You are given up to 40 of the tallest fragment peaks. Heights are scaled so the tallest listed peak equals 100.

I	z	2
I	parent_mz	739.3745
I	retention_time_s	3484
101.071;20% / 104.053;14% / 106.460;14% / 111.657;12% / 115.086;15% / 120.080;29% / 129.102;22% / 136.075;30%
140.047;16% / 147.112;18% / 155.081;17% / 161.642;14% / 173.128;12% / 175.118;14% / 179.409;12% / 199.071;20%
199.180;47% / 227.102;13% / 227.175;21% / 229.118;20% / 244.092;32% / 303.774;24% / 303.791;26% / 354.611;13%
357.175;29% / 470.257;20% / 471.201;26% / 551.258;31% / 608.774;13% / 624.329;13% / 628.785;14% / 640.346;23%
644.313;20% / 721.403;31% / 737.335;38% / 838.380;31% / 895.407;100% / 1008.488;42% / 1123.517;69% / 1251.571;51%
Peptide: LIQDLGTWSMTGR
Probability: 0.99
Modifications: none
Bond coverage: 8 of 12
Protein: Endothelin-converting enzyme 1-like (LOC116294768, A0A6P8HST7)
Protein positions: 160-172
Observed mass: 1476.734 Da
Order not shown by the fragments: S9-G12
Ions assigned: 175.118 = y(1) | 551.258 = y(5) | 737.335 = y(6) | 838.380 = y(7) | 895.407 = y(8) | 1008.488 = y(9) | 1123.517 = y(10) | 1251.571 = y(11) | 227.175 = b(2) | 470.257 = b(4) | 199.180 = a(2) | 229.118 = int. DL | 244.092 = int. QD | 357.175 = int. IQD | 101.071 = immonium Q | 104.053 = immonium M

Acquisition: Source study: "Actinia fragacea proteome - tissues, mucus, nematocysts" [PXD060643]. The sample derives from Actinia fragacea. Experimental condition: extract: SDT buffer protein extract, trypsin digest. Digestion protease: trypsin. Peptides were fragmented with HCD and the spectra were recorded on Q Exactive HF.